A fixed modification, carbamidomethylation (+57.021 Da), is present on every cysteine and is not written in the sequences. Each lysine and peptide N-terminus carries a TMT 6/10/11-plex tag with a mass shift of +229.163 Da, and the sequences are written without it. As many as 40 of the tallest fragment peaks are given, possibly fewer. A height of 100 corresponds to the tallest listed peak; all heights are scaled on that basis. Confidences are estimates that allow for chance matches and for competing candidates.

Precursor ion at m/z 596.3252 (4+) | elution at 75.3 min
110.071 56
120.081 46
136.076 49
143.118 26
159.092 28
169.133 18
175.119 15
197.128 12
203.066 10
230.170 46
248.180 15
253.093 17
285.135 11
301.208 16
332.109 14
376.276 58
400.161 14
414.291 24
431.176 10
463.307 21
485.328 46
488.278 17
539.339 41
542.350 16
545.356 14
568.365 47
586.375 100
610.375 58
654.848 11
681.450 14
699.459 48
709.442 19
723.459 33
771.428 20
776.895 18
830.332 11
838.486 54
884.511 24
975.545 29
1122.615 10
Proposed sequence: AIATLMSDEVFHDIAYK [0.99]
Modified residues: only the fixed ones | Elemental formula: C103[13C]8H174N22[15N]2O31S | Error: +0.4 ppm | Explained intensity: 78% | Backbone bonds with an ion: 13 of 16 | Source protein: Electrogenic sodium bicarbonate cotransporter 1 (Slc4a4, O88343) | Organism: Mus musculus | Measured neutral mass: 2381.272 Da | Stretches of unproven order: S7-V10
Labelled peaks:
m/z 586.375: b4
m/z 610.375: y3
m/z 376.276: y1
m/z 110.071: imm(H)
m/z 838.486: y5
m/z 136.076: imm(Y)
m/z 699.459: b5
m/z 568.365: b4-H2O
m/z 230.170: intact tag
m/z 120.081: imm(F)
m/z 485.328: b3
m/z 539.339: y2
m/z 723.459: y4
m/z 975.545: y6
m/z 414.291: b2
m/z 776.895: y11 2+
m/z 253.093: int HD
m/z 488.278: y6 2+
m/z 301.208: b1
m/z 681.450: b5-H2O
m/z 400.161: int FHD
m/z 332.109: int SDE
m/z 285.135: int FH
m/z 203.066: int SD
m/z 1122.615: y7
m/z 431.176: int SDEV

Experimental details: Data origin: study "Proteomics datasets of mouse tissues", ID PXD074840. Sample origin: Mus musculus. Recorded for this sample: strain: C57BL/6N; sex: male and female mixed in TMT set. Enzyme: trypsin. Instrument and fragmentation method: Orbitrap Exploris 240, HCD.